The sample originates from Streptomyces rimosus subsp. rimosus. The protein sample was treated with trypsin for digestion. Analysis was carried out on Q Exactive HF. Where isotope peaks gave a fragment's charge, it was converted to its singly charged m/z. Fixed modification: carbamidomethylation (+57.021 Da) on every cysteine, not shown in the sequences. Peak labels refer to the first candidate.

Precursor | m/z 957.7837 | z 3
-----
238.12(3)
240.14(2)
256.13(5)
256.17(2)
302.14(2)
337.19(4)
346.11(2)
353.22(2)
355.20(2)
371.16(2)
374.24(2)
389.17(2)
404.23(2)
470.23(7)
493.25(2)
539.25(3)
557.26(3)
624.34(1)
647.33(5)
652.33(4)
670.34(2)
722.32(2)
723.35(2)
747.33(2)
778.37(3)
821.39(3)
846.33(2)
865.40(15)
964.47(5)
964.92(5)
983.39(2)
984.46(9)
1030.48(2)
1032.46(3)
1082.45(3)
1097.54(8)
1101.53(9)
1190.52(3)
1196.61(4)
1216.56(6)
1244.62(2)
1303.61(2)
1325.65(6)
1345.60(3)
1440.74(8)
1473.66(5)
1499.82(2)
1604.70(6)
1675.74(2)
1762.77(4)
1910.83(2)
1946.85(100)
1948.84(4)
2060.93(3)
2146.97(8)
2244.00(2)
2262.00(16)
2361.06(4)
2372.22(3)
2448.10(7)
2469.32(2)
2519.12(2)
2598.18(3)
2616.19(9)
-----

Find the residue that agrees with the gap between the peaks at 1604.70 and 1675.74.
The match is alanine (A): gap 71.04, residue mass 71.04.

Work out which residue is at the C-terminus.
Arginine (R)

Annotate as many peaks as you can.
mz,ion
404.23,y4
647.33,y6 +GW
778.37,y7 +M
865.40,y8 +S
964.47,y9 +V
1101.53,y10 +H
1216.56,y11 +D
1345.60,y12 +E
1473.66,y13 +Q
1604.70,y14 +M
1675.74,y15 +A
1762.77,y16 +S
1946.85,y18 +PS
1030.48,y19++ +I
2146.97,y20 +S
2262.00,y21 +D
2361.06,y22 +V
2448.10,y23 +S
2519.12,y24 +A
2616.19,y25 +P
256.17,b3 +LAA
353.22,b4 +P
1196.61,b13
964.92,y18-H2O++
2244.00,y21-H2O
2598.18,y25-H2O
238.12,internal PAS-H2O
240.14,internal AAP
256.13,internal PAS
302.14,internal SVD
355.20,internal PASV
470.23,internal PASVD
557.26,internal PASVDS

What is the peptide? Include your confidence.
* LAAPASVDSIPSSAMQEDHVSMGWSAAR (prob. 99%)

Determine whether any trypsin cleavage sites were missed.
Missed cleavages: none.